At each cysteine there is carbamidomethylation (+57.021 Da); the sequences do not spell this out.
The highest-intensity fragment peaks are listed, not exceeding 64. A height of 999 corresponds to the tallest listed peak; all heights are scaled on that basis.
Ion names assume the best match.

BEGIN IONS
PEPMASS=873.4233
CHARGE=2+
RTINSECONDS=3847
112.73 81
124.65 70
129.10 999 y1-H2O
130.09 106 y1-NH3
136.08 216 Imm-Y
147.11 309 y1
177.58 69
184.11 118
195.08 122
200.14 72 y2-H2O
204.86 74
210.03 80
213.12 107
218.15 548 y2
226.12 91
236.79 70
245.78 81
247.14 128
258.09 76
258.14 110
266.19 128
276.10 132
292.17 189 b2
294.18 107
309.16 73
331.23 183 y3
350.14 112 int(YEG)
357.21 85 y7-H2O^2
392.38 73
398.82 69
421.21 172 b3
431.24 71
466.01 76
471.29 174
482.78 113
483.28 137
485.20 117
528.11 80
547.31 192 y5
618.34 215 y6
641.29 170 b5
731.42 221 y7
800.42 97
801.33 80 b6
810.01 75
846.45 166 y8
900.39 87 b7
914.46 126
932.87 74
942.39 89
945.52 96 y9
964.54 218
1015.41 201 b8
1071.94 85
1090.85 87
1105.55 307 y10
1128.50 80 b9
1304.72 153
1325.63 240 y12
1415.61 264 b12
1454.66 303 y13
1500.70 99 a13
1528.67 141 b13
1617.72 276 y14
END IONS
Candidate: KYEGYCVDLASEIAK (99%)
PTMs: only the fixed ones | Chemical formula: C77H120N18O26S | Share of listed intensity explained: 63% | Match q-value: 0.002 | Precursor neutral mass: 1744.832 Da | Termini: one end was not made by the enzyme | Order taken from the database: G4-Y5, S11-E12

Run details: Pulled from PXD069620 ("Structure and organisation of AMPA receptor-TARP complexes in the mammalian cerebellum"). The sample comes from Sus scrofa domesticus. The proteins were cleaved with trypsin. Fragmentation: HCD; instrument: Q Exactive Plus.